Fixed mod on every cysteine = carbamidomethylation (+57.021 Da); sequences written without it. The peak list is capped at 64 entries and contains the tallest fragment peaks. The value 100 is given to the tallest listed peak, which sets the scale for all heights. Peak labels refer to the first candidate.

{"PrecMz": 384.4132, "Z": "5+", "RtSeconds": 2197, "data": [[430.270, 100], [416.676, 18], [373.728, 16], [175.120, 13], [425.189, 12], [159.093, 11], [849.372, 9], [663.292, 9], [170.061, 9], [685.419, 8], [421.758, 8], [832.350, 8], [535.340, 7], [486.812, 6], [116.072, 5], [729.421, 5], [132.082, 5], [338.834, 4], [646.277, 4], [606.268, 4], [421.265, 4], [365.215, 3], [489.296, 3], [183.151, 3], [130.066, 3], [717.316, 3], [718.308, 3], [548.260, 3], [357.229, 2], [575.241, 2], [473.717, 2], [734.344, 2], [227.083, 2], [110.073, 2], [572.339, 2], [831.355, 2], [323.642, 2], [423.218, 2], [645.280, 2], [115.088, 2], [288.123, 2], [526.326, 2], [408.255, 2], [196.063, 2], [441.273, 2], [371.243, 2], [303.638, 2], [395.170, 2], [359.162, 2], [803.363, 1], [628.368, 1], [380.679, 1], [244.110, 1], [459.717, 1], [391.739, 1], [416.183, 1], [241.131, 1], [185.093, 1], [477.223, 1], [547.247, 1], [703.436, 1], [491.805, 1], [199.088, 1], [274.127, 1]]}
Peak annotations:
  110.073 imm(H)
  159.093 imm(W)
  175.120 y1
  244.110 b2
  288.123 b5-17^2
  323.642 b6-17^2
  357.229 y8^3
  359.162 b7-17^2
  365.215 y5-17^2
  371.243 internal ITR
  373.728 y5^2
  395.170 internal HAAD
  416.183 b8-18^2
  416.676 b8-17^2
  421.265 y6-18^2
  421.758 y6-17^2
  425.189 b8^2
  430.270 y6^2
  473.717 b9^2
  486.812 y7^2
  489.296 y3
  535.340 y8^2
  572.339 internal TRWK
  575.241 b5-17
  606.268 internal PNHAAD
  628.368 y10^2
  646.277 b6-17
  717.316 b7-17
  729.421 y5-17
  734.344 b7
  831.355 b8-18
  832.350 b8-17
  849.372 b8
Proposed sequence: WGPNHAADPIITRWKR [99%]
Modified residues: none
Matched intensity: 76%
Bond coverage: 9 of 15
Source protein: ADP-ribose pyrophosphatase, mitochondrial (NUDT9, Q9BW91)
Location: 165-180
Precursor neutral mass: 1917.030 Da
Stretches of unproven order: W1-G2, P3-A6, T12-R13, W14-K15

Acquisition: This sample is of Homo sapiens origin. The protease here was trypsin. Note that fragmentation was by HCD.